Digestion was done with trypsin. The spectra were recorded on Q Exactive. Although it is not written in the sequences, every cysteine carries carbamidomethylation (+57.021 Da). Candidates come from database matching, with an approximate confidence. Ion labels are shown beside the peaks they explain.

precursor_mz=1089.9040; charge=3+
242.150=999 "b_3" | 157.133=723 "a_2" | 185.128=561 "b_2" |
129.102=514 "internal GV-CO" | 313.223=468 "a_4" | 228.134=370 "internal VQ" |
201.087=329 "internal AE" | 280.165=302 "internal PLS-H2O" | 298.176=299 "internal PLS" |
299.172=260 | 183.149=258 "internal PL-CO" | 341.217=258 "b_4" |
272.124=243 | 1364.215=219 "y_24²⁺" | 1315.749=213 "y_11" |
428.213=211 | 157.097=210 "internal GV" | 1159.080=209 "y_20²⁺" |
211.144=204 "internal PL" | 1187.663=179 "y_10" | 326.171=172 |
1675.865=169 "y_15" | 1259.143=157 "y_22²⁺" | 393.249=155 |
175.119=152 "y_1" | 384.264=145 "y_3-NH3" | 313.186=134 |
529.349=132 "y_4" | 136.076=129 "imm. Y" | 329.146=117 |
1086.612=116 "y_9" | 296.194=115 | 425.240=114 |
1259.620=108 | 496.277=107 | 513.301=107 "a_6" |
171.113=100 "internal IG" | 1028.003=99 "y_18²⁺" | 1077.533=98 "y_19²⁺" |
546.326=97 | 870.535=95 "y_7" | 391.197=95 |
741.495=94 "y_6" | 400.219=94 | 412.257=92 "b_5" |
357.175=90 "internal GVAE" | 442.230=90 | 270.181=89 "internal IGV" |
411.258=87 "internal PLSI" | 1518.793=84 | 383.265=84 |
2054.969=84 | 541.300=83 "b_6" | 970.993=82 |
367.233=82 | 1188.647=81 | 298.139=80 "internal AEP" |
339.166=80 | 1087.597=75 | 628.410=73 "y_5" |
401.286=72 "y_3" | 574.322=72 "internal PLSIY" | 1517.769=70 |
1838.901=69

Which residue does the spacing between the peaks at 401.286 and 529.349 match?
The interval measures 128.063 and matches glutamine (Q), residue mass 128.059.

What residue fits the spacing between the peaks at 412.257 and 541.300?
A difference of 129.043 is observed; it matches glutamate (E), residue mass 129.043.

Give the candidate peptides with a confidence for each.
AIGVAEPLSIYVDTYGTSDKTSEELVQIIR
Match probability: 0.99

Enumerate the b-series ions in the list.
b2, b3, b4, b5 and b6.